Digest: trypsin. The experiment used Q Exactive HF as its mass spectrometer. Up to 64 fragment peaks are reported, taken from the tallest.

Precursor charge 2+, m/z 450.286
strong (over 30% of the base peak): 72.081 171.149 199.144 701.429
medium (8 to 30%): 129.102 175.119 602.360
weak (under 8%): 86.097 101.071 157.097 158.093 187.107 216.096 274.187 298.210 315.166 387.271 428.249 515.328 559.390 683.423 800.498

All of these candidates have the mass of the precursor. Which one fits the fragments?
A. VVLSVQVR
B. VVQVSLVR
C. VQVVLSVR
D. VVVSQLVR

D. Number of matched b and y ions: 5 for A, 6 for B, 3 for C and 9 for D.

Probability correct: 99%
Peak labels:
- imm(V), 72.08
- a2, 171.15
- y6, 701.43
- b2, 199.14
- y5, 602.36
- y1, 175.12
- VSQL internal, 428.25
- y7, 800.50
- y4, 515.33
- imm(L/I), 86.10
- y2, 274.19
- VS internal, 187.11
- y3, 387.27
- imm(Q), 101.07
- SQ internal, 216.10
- VSQ internal, 315.17
- y6-H2O, 683.42
- b3, 298.21
- y1-NH3, 158.09